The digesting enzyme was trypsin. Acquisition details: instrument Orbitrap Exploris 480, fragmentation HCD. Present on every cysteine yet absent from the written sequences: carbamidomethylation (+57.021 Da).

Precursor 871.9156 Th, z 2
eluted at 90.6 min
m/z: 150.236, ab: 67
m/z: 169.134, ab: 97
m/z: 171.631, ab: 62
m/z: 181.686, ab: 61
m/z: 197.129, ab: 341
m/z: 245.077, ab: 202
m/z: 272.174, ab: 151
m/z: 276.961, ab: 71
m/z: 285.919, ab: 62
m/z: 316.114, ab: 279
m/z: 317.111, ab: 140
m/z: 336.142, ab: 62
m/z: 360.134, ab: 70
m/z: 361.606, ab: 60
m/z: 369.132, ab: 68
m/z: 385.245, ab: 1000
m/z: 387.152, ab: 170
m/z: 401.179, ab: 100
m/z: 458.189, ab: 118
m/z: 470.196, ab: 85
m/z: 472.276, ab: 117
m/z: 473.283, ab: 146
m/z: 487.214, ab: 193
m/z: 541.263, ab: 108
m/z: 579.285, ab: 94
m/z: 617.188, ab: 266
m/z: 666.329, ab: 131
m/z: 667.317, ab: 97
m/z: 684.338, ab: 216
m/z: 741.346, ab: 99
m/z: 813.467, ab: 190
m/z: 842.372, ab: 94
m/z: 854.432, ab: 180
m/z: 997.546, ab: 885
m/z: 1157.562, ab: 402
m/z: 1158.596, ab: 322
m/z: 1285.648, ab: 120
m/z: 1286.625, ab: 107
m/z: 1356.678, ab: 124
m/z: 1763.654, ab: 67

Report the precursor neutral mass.
1741.817 Da, obtained as 2 × (m/z − 1.00728).

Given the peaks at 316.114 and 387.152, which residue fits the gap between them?
The spacing comes out at 71.038. That corresponds to alanine (A), residue mass 71.037.

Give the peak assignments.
[(245.08, "b2"), (272.17, "y2"), (316.11, "b3"), (360.13, "internal AQC"), (387.15, "b4"), (458.19, "b5"), (579.29, "y10^2"), (813.47, "y7"), (997.55, "y9"), (1157.56, "y10"), (1285.65, "y11"), (1356.68, "y12")]

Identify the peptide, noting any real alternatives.
DEAAAQCPSPPSFIPR
P(correct): 0.99
Runners-up: -

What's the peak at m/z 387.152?
What appears at m/z 387.152 is b4, namely the first 4 residues (DEAA), charge 1+.

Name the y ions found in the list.
y2, y7, y9, y10, y11 and y12.

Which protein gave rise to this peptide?
glucuronosyltransferase (ugt1ab, F1R1P2), residues 189 to 204.